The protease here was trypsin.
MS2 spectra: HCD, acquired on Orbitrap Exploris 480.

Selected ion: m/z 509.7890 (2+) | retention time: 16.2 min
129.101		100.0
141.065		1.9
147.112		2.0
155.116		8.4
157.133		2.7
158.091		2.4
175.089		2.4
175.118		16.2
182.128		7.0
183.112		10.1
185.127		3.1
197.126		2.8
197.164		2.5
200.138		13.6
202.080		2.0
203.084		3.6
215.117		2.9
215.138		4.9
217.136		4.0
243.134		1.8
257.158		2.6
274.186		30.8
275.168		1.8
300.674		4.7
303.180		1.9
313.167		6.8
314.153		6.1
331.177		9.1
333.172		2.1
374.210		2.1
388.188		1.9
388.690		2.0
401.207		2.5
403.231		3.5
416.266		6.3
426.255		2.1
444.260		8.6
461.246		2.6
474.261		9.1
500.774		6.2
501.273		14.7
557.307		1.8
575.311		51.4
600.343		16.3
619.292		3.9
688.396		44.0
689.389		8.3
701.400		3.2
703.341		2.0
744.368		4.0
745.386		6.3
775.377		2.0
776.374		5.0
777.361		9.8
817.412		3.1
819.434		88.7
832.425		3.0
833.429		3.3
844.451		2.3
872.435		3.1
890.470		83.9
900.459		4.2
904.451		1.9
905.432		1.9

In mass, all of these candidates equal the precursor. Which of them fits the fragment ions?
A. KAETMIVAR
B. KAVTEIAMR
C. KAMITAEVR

Final answer: C, KAMITAEVR.

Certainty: 99%
Explained peaks: y1 175.118, y2 274.186, y3 403.231, y4 474.261, y5 575.311, y6 688.396, y7 819.434, y8 890.470, b2 200.138, b3 331.177, b4 444.260, b7 745.386, b8 844.451, y1-NH3 158.091, y2-NH3 257.158, b2-H2O 182.128, b2-NH3 183.112, b3-H2O 313.167, b3-NH3 314.153, b4-H2O 426.255, a3 303.180, a4 416.266, prec-NH3^2 501.273, internal-AM-CO 175.089, internal-IT-H2O 197.126, internal-AM 203.084, internal-IT 215.138